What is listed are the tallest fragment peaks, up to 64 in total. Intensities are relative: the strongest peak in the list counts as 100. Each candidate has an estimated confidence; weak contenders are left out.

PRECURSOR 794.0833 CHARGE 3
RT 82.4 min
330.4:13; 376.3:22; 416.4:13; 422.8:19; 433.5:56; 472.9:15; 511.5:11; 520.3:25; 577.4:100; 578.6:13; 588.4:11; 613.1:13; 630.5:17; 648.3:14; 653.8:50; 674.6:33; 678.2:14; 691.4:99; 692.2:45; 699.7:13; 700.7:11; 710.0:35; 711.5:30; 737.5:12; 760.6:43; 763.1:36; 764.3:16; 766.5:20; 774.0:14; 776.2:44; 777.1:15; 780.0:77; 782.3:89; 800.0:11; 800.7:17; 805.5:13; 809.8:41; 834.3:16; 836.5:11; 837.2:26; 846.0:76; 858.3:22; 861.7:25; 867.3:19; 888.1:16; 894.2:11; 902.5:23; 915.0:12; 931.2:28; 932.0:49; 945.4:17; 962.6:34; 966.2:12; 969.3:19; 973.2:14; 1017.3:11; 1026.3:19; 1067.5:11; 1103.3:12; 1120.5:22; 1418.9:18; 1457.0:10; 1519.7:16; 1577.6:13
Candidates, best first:
1. TEVNGFDPLFNAITGLNGSGK(tmt) (0.99)
Modified residues: a TMT 6/10/11-plex tag on K21
Formula: C103[13C]4H167N26[15N]O34
Matched intensity: 50%
Bonds covered: 12 of 20
Observed mass: 2379.228 Da
Order taken from the database: T1-V3, G5-F6, P8-F10, N11-I13, G15-L16
Peaks accounted for: 376.3 -> y1, 433.5 -> y2, 520.3 -> y3, 577.4 -> y4, 691.4 -> y5, 861.7 -> y7, 962.6 -> y8, 809.8 -> y14(2+), 867.3 -> y15(2+), 969.3 -> y17(2+), 1026.3 -> y18(2+), 330.4 -> b3, 648.3 -> b6, 763.1 -> b7, 1120.5 -> b10, 1418.9 -> b13, 710.0 -> b13(2+), 1519.7 -> b14, 760.6 -> b14(2+), 902.5 -> b17(2+), 931.2 -> b18(2+), 800.7 -> y14-H2O(2+), 1017.3 -> y18-H2O(2+), 780.0 -> b15-H2O(2+), 836.5 -> b16-H2O(2+), 764.3 -> b7+i

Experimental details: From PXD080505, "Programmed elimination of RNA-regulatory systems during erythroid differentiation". The study covers Homo sapiens and Mus musculus. Conditions of this sample: material: sorted blood reticulocytes; method: TMT multiplexed, SPS-MS3 with FAIMS; fraction: BPRP fraction 10. Enzymatic digestion was performed using trypsin. Ion dissociation was performed by CID. Fragment tolerance: 0.5 m/z.